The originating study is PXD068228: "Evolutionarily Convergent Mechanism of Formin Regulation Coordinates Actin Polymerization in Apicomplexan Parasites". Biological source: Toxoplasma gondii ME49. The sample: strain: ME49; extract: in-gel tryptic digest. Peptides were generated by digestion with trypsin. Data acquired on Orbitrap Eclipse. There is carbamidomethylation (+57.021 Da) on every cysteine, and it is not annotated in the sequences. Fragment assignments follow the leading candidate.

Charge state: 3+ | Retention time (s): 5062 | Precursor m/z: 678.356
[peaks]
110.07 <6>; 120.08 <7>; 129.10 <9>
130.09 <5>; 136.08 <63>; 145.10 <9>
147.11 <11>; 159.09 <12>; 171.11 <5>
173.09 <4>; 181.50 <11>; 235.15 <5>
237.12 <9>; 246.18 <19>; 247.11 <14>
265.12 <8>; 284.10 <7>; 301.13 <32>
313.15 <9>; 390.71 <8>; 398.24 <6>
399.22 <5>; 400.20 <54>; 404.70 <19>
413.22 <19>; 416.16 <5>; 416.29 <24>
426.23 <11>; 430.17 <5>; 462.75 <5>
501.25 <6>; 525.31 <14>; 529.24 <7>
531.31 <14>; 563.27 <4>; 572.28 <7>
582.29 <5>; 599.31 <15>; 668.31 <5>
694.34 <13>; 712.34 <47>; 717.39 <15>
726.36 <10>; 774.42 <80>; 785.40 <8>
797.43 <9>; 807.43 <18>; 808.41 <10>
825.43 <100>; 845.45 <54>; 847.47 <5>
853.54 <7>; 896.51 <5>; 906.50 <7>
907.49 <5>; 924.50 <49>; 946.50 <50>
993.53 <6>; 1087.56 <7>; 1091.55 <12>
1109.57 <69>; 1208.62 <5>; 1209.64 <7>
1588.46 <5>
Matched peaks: y1 147.11; y2 246.18; y4 416.29; y5 531.31; y6 717.39; y7 774.42; y8 845.45; y9 946.50; y10 1109.57; b2 301.13; b3 400.20; b6 712.34; b7 825.43; b7(2+) 413.22; b8 924.50; b8(2+) 462.75; b9 1087.56; y1-H2O 129.10; y1-NH3 130.09; y10-H2O 1091.55; b7-NH3(2+) 404.70; a7 797.43; TA-CO internal 145.10; GI internal 171.11; TA internal 173.09; YT-CO internal 237.12; YT-H2O internal 247.11; YT internal 265.12; PTN internal 313.15; GWDG internal 416.16; PTNL internal 426.23; AGWD internal 430.17; PTNLV internal 525.31; imm. H 110.07; imm. Y 136.08; imm. W 159.09
Call: YHVPTNLVYTAGWDGIVK
Est. probability: 99%
Modified residues: none
Elemental formula: C96H141N23O26
Calculated mass: 2032.0418 Da
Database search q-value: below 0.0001
Protein match: Mitotic checkpoint protein, BUB3 family protein (TGME49_245470, A0A125YYJ8)
Location: 102-119
Protein's organism: Toxoplasma gondii
Measured neutral mass: 2032.046 Da
Order taken from the database: Y1-H2, P4-N6, G15-I16